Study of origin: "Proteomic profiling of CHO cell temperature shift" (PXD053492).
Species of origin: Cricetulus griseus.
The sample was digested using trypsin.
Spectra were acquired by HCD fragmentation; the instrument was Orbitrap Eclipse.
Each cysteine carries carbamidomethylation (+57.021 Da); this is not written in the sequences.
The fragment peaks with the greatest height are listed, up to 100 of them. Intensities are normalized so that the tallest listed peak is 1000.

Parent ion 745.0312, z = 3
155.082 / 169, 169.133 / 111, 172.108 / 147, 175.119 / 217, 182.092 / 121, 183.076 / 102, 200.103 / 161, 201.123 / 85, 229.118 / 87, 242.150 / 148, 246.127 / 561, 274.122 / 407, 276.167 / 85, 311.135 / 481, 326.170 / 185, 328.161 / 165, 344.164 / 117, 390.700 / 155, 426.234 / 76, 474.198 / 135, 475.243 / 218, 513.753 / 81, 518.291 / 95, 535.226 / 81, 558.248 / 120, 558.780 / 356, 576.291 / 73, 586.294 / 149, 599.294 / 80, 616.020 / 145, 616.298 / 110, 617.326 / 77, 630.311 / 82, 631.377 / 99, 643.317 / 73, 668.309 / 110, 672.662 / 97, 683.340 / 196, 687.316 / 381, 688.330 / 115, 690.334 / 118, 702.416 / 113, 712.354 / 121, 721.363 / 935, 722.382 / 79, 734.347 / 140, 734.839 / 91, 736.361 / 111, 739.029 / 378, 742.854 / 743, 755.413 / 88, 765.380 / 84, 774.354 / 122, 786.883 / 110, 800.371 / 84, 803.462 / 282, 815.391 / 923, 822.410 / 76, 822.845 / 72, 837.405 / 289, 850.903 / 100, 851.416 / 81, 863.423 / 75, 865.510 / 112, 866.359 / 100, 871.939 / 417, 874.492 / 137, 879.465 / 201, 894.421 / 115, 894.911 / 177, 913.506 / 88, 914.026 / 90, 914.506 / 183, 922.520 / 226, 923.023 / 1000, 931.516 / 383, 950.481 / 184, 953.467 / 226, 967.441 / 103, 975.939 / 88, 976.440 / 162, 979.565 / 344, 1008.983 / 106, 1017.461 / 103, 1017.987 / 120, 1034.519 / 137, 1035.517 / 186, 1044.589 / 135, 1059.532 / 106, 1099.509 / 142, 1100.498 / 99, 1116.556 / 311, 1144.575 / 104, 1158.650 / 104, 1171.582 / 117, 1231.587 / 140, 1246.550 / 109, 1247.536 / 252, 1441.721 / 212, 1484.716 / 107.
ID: QAQYLGMPIDGPFKPDHYR
Estimated confidence: secure
Modifications: none; Chemical formula: C102H149N27O28S; Explained intensity: 43%; Bonds covered: 13 of 18; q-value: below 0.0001; From protein: Adenosylhomocysteinase (Ahcy, G3HAN8); Residues: 413-431; Protein's organism: Cricetulus griseus; Neutral mass: 2232.072 Da
Peak annotations: {"internal GP": 155.082, "a(2)": 172.108, "y(1)": 175.119, "b(2)-H2O": 182.092, "b(2)-NH3": 183.076, "b(2)": 200.103, "internal ID-CO": 201.123, "internal ID": 229.118, "b(3)-NH3": 311.135, "internal PID": 326.170, "b(3)": 328.161, "y(5)++": 344.164, "b(4)-NH3": 474.198, "y(3)": 475.243, "y(9)++": 558.780, "b(5)-H2O": 586.294, "y(10)++": 616.298, "b(6)-H2O": 643.317, "y(5)": 687.316, "y(12)-H2O++": 712.354, "y(12)++": 721.363, "prec-H2O+++": 739.029, "b(14)-NH3++": 765.380, "b(7)-H2O": 774.354, "y(13)++": 786.883, "y(14)++": 815.391, "b(15)++": 822.410, "y(15)-NH3++": 863.423, "y(15)++": 871.939, "y(16)++": 953.467, "y(17)-NH3++": 1008.983, "y(8)": 1059.532, "b(10)-H2O": 1099.509, "b(10)-NH3": 1100.498, "y(9)": 1116.556, "y(10)": 1231.587, "y(12)": 1441.721}
Likely co-fragmented peptide: SDQNLQTALELTR [z=2] - y(2) 276.167, y(4) 518.291, b(5) 558.248, y(5) 631.377, y(6) 702.416, y(7) 803.462, y(8) 931.516, y(10) 1158.650